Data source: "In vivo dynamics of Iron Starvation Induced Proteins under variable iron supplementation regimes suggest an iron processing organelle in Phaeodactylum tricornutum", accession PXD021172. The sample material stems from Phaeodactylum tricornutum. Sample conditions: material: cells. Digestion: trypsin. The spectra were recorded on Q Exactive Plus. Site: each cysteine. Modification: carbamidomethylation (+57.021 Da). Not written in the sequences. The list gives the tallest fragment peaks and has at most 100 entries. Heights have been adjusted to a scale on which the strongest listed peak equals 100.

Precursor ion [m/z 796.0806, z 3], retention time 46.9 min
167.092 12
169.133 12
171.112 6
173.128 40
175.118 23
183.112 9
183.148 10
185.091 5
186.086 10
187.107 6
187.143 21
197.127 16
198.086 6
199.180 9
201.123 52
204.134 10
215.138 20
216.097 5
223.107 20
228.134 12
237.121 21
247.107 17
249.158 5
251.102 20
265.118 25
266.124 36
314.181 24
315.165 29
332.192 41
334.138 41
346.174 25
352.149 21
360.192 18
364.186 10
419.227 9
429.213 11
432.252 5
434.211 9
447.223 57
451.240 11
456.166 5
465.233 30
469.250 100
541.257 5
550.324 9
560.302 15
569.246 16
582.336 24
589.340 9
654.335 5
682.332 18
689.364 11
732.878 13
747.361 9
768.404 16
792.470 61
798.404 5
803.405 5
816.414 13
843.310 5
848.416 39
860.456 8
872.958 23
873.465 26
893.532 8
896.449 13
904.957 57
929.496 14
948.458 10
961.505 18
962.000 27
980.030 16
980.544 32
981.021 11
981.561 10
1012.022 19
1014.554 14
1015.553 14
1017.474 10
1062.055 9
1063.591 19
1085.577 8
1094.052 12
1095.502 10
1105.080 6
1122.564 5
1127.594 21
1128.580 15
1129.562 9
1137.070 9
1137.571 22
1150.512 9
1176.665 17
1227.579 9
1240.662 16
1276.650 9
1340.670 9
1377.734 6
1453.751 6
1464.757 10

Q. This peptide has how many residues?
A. 21 residues.

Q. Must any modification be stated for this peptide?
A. Yes, it is modified: oxidation on M12.

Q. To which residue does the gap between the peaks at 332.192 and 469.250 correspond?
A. Difference 137.058, in line with histidine (H) (residue mass 137.059).

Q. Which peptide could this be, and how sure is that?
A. ISYTILCASHLM[Oxidation]STPLIHQGK
Estimated confidence: 99%

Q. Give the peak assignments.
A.
* 204.134 = y2
* 332.192 = y3
* 469.250 = y4
* 582.336 = y5
* 792.470 = y7
* 893.532 = y8
* 980.544 = y9
* 1127.594 = y10
* 1240.662 = y11
* 1377.734 = y12
* 689.364 = y12^2
* 1464.757 = y13
* 732.878 = y13^2
* 768.404 = y14^2
* 848.416 = y15^2
* 904.957 = y16^2
* 961.505 = y17^2
* 1012.022 = y18^2
* 1137.070 = y20^2
* 201.123 = b2
* 364.186 = b3
* 465.233 = b4
* 747.361 = b13^2
* 187.107 = y2-NH3
* 314.181 = y3-H2O
* 315.165 = y3-NH3
* 451.240 = y4-H2O
* 1063.591 = y10-CH4SO
* 1176.665 = y11-CH4SO
* 816.414 = y15-CH4SO^2
* 872.958 = y16-CH4SO^2
* 896.449 = y16-NH3^2
* 929.496 = y17-CH4SO^2
* 980.030 = y18-CH4SO^2
* 183.112 = b2-H2O
* 346.174 = b3-H2O
* 447.223 = b4-H2O
* 560.302 = b5-H2O
* 173.128 = a2
* 186.086 = int(QG)
* 187.143 = int(TI-CO)
* 197.127 = int(TI-H2O)
* 215.138 = int(TI)
* 223.107 = int(SY-CO)
* 237.121 = int(YT-CO)
* 247.107 = int(YT-H2O)
* 251.102 = int(SY)
* 265.118 = int(YT)
* 266.124 = int(HQ)
* 334.138 = int(SYT-H2O)
* 352.149 = int(SYT)
* 456.166 = int(CASH)
* 589.340 = int(PLIHQ)
* 873.465 = y16-CH4SO^2 iso1
* 962.000 = y17^2 iso1
* 1137.571 = y20^2 iso1